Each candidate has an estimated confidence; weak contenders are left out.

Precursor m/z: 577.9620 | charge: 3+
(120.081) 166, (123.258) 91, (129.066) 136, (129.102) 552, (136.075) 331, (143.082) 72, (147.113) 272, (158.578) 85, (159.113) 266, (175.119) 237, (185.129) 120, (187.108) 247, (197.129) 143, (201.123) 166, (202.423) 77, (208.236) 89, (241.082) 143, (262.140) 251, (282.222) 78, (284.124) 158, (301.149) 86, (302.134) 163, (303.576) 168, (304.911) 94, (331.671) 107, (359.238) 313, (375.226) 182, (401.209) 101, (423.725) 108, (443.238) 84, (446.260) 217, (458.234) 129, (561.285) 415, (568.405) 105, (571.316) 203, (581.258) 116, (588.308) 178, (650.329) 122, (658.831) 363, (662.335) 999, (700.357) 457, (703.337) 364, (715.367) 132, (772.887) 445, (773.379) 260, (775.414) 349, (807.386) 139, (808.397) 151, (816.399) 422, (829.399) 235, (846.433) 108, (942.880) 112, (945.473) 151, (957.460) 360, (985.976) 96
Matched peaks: 147.11 (y1 +K), 262.14 (y2 +D), 375.23 (y3 +I), 446.26 (y4 +A), 561.29 (y5 +N[Deamidated]), 662.34 (y6 +T), 331.67 (y6^2), 775.41 (y7 +I), 571.32 (b6), 700.36 (b7 +E), 829.40 (b8 +E), 957.46 (b9 +Q), 129.10 (y1-18), 443.24 (y8-18^2)
Candidates:
#1 KLGGSQEEQITN[Deamidated]AIDK [99%]
Mods: deamidation on N12; Elemental formula: C72H122N20O29; Calculated monoisotopic mass: 1730.8687 Da; Error: -2.6 ppm; Explained intensity: 40%; Bonds covered: 10 of 15; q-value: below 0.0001; Organism: Bos taurus; Residues the ladder does not order: K1-Q6

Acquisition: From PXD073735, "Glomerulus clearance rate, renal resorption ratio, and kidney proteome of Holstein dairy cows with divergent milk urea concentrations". The sample was obtained from Bos taurus. Sample conditions: strain: German Holstein; material: kidney cortex and medulla; medium: total mixed ration, 15% crude protein. Enzyme used for proteolysis: trypsin. The instrument was Q Exactive HF.